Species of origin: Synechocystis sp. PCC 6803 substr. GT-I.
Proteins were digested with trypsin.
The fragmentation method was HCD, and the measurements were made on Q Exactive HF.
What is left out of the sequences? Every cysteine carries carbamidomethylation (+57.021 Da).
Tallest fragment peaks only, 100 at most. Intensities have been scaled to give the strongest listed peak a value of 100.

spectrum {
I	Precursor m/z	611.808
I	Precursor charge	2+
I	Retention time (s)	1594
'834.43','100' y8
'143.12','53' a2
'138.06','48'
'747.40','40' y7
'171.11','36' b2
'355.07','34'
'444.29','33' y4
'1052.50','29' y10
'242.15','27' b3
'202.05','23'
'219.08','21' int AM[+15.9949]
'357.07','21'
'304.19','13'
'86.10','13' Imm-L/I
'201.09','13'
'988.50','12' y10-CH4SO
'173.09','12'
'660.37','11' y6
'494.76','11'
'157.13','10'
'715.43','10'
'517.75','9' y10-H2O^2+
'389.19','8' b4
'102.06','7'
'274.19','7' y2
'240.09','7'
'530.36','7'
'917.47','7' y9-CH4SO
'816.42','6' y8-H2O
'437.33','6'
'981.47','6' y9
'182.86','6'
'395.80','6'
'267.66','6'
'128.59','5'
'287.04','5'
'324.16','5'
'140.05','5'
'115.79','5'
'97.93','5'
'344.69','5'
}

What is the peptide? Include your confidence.
AVAM[+15.9949]SSTDGLVR
ID confidence: secure

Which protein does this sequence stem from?
ATP synthase subunit beta (atpD, P26527), residues 66 to 77.

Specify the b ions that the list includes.
b2, b3 and b4.

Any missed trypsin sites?
No.

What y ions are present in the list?
y2, y4, y6, y7, y8, y9 and y10.